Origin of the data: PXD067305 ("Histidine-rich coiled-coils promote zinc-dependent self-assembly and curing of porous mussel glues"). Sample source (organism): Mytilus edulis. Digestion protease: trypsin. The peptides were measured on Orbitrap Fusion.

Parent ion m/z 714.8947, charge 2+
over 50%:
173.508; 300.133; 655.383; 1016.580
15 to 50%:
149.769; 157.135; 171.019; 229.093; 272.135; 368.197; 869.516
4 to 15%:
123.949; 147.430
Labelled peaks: 655.383: y6, 869.516: y8, 1016.580: y9, 229.093: b3, 300.133: b4
Top candidate: GGNAIFTLPNTPVK - 0.90
Modifications: none | Calculated monoisotopic mass: 1427.7773 Da | Mass error: -1.7 ppm | Matched intensity: 49% | Backbone bonds with an ion: 5 of 13 | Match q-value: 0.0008 | Species: Mytilus edulis | Observed mass: 1427.775 Da | Order not shown by the fragments: G1-N3, T7-L8, P9-K14